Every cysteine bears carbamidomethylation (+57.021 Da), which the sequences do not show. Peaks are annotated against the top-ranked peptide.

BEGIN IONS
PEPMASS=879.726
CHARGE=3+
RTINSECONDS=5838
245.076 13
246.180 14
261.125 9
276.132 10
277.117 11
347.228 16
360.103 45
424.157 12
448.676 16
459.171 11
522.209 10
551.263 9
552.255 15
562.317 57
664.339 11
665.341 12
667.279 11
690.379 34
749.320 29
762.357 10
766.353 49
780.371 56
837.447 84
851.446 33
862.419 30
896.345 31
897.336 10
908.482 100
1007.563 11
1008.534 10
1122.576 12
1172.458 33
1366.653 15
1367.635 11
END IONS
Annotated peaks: y(8) 908.482, y(7) 837.447, y(5) 562.317, int. DED 360.103, y(6) 690.379, b(10) 1172.458, b(8) 896.345, y(15)-H2O++ 862.419, b(7) 749.320, y(3) 347.228, y(12) 1366.653, y(2) 246.180, int. DE 245.076, y(10) 1122.576, y(9) 1007.563, int. VDED 459.171, int. FE 277.117, int. FQ 276.132, b(2) 261.125
Best candidate: LM(+15.99)SSDAQM(+15.99)FEVDEDVAFQSQTVK
Certainty: secure
Close rivals: none found
Modified residues: oxidation on M2 and oxidation on M8
Theoretical neutral mass: 2636.1622 Da
Matched intensity: 67%
Backbone bonds with an ion: 13 of 22
Protein match: SKP1-like protein (CHLRE_12g501200v5, A8IJ79)
Taxon: Chlamydomonas reinhardtii
Neutral mass: 2636.156 Da
Stretches of unproven order: L1-M2, S3-Q7, F9-E10, D12-E13, S19-Q20, V22-K23

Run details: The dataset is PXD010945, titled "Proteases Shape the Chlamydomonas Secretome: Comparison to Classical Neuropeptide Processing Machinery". Organism(s): Chlamydomonas reinhardtii. The sample: material: soluble secretome of mating gametes; extract: SDS-PAGE gel slice, tryptic digest. Digestion protease: trypsin. Instrument of acquisition: Orbitrap Fusion.